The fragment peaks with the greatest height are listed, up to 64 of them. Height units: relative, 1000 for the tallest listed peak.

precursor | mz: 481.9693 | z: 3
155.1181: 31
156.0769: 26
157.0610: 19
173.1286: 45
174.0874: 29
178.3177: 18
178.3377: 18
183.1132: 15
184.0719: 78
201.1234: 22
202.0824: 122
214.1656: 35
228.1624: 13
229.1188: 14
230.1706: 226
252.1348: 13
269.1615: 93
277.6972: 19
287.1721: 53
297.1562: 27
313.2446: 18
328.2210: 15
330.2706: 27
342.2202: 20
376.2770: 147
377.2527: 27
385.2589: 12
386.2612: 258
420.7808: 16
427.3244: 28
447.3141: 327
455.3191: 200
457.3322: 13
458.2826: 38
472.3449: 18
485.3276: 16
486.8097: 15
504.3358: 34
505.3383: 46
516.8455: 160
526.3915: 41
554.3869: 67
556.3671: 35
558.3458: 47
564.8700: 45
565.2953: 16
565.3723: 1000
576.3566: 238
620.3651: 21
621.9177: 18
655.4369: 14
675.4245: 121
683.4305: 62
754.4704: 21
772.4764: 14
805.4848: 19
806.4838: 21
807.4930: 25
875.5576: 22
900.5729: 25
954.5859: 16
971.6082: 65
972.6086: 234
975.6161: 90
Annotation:
173.1286,internal-SL-28
174.0874,a3
183.1132,internal-SL-18
184.0719,b3-18
201.1234,internal-SL
202.0824,b3
229.1188,internal-VE
230.1706,whole tag
297.1562,b4-18
376.2770,y1
427.3244,internal-PK[TMT6plex]-28
447.3141,y2
455.3191,internal-PK[TMT6plex]
457.3322,internal-K[TMT6plex]V
516.8455,y5^2+
554.3869,internal-PK[TMT6plex]V
556.3671,y6-18^2+
558.3458,y3-18
565.3723,y6^2+
576.3566,y3
621.9177,y7^2+
655.4369,internal-SLPK[TMT6plex]
675.4245,y4
683.4305,internal-PK[TMT6plex]VE
754.4704,internal-PK[TMT6plex]VEA
Possible identities:
#1 GGSLPK[TMT6plex]VEAK[TMT6plex] [very strong, 99%]
Modified residues: a TMT 6/10/11-plex tag on K6 and a TMT 6/10/11-plex tag on K10 | Molecular formula: C59[13C]8H116N14[15N]2O18 | Theoretical neutral mass: 1442.8863 Da | Error: -0.1 ppm | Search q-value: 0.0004 | Measured neutral mass: 1442.886 Da

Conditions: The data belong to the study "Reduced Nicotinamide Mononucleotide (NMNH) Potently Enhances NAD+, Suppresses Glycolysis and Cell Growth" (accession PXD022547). The sample comes from Homo sapiens. Proteins were digested with trypsin. Fragmentation was carried out by HCD, with Orbitrap Fusion Lumos as the instrument.